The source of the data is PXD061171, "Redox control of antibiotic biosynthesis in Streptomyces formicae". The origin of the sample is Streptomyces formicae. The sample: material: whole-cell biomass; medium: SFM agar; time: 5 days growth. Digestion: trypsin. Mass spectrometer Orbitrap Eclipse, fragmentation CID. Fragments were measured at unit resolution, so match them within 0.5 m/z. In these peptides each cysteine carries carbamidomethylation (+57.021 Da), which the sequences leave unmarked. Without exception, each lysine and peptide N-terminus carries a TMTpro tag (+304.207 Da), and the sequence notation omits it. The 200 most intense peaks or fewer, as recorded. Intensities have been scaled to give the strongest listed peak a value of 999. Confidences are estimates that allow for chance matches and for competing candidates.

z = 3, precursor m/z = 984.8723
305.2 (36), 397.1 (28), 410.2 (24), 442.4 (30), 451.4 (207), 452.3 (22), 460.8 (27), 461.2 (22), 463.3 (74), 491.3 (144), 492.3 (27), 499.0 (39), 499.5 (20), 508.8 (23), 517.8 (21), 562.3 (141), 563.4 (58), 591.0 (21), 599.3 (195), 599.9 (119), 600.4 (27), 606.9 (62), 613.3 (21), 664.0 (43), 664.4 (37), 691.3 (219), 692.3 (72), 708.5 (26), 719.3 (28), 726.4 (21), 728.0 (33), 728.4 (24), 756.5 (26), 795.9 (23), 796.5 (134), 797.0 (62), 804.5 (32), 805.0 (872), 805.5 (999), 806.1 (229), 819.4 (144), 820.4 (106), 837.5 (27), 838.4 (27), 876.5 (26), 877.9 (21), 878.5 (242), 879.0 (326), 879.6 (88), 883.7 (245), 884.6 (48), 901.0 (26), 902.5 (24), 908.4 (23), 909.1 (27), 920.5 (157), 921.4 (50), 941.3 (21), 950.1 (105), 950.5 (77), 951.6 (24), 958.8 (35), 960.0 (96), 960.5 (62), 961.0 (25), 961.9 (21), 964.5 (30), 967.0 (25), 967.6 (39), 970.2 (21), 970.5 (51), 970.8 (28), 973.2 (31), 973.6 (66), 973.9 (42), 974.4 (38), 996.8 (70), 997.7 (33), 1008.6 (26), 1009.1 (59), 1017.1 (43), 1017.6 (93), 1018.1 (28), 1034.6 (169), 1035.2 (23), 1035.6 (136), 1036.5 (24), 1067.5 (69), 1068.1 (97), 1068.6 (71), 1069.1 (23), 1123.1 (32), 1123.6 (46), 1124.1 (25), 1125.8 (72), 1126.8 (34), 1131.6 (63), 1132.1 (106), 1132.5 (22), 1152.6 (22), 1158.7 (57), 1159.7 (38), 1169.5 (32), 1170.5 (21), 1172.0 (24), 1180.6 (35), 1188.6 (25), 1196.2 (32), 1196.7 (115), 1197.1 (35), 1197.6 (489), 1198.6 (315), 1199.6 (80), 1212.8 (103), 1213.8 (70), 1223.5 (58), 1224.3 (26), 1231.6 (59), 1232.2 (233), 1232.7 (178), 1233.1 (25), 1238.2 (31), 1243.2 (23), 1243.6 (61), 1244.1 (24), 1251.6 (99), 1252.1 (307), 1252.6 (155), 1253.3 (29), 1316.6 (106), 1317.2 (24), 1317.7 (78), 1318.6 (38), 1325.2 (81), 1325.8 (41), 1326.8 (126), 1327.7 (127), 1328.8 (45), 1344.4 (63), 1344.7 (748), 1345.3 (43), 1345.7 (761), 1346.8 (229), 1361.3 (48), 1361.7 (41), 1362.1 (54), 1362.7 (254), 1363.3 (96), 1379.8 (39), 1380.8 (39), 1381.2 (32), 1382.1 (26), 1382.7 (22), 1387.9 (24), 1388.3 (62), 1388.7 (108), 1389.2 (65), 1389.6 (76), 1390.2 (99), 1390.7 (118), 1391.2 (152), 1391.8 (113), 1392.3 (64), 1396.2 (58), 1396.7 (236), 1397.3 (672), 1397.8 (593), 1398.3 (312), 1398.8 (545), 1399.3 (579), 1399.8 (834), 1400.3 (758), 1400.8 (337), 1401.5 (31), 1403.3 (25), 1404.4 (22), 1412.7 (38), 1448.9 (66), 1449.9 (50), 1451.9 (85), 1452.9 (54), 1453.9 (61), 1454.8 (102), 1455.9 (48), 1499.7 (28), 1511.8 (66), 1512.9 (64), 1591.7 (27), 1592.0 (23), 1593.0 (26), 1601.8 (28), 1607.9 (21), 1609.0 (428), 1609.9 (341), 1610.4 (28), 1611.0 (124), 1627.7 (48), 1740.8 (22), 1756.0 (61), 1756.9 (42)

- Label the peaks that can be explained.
  451.4 -> y(1); 883.7 -> y(2); 996.8 -> y(3); 1125.8 -> y(4); 1212.8 -> y(5); 1326.8 -> y(6); 1454.8 -> y(7); 1511.8 -> y(8); 1609.0 -> y(9); 805.0 -> y(9)++; 1756.0 -> y(10); 878.5 -> y(10)++; 960.0 -> y(11)++; 1132.1 -> y(14)++; 491.3 -> b(1); 562.3 -> b(2); 691.3 -> b(3); 819.4 -> b(4); 920.5 -> b(5); 1034.6 -> b(6); 1197.6 -> b(7); 1344.7 -> b(8); 1740.8 -> b(12); 1252.1 -> b(16)++; 452.3 -> y(1) iso1; 492.3 -> b(1) iso1; 563.4 -> b(2) iso1; 692.3 -> b(3) iso1; 884.6 -> y(2) iso1; 921.4 -> b(5) iso1; 997.7 -> y(3) iso1; 1126.8 -> y(4) iso1; 1198.6 -> b(7) iso1; 1213.8 -> y(5) iso1; 1455.9 -> y(7) iso1; 1512.9 -> y(8) iso1; 1609.9 -> y(9) iso1; 1756.9 -> y(10) iso1

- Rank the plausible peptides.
  WAEQTNYFPGQNSELKK
Confidence in the match: 99%

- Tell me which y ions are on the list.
  y1, y2, y3, y4, y5, y6, y7, y8, y9, y10, y11 and y14.

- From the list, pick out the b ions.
  b1, b2, b3, b4, b5, b6, b7, b8, b12 and b16.

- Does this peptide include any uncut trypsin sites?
  1 missed, following K16.

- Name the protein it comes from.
  Sugar ABC transporter, sugar-binding protein (KY5_1999c, A0A291Q6B2), residues 346 to 362.